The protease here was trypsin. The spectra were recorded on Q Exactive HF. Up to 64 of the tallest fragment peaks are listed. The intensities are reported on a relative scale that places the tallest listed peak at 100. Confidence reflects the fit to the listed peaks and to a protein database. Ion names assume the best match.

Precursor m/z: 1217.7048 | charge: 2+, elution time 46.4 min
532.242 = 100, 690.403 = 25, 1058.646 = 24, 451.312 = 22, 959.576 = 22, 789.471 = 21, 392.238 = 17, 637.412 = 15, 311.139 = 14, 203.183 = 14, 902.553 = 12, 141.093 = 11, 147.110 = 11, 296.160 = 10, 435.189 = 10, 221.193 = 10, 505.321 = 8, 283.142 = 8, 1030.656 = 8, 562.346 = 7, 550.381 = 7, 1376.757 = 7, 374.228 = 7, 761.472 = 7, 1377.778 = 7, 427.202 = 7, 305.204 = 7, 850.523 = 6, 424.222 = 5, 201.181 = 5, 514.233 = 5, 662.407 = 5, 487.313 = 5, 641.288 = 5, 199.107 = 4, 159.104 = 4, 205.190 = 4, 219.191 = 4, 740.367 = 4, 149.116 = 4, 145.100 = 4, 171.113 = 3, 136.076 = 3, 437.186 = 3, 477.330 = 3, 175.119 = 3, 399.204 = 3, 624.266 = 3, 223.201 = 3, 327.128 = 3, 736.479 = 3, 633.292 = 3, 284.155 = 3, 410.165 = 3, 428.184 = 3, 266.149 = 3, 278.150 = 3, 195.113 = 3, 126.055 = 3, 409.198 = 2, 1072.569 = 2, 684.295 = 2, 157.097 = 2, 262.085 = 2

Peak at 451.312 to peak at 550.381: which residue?
The spacing of 99.069 matches valine (V), whose residue mass is 99.068.

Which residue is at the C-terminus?
It is lysine (K).

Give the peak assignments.
451.312: y1 +K[iTRAQ8plex] | 550.381: y2 +V | 637.412: y3 +S | 736.479: y4 +V | 850.523: y5 +N | 1376.757: y10 | 392.238: b1 +[iTRAQ8plex]-S | 505.321: b2 +I | 562.346: b3 +G | 690.403: b4 +Q | 789.471: b5 +V | 902.553: b6 +L | 959.576: b7 +G | 1058.646: b8 +V | 487.313: b2-H2O | 477.330: a2 | 662.407: a4 | 761.472: a5 | 327.128: internal-PDN | 641.288: internal-PDNTVN

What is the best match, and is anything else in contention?
1) [iTRAQ8plex]-SIGQVLGVPDNTVNVSVK[iTRAQ8plex] | 99%

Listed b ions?
b1, b2, b3, b4, b5, b6, b7 and b8.

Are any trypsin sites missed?
Zero missed sites.

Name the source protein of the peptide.
Uncharacterized protein (C7M84_017302, A0A3R7PFG6), residues 58 to 75.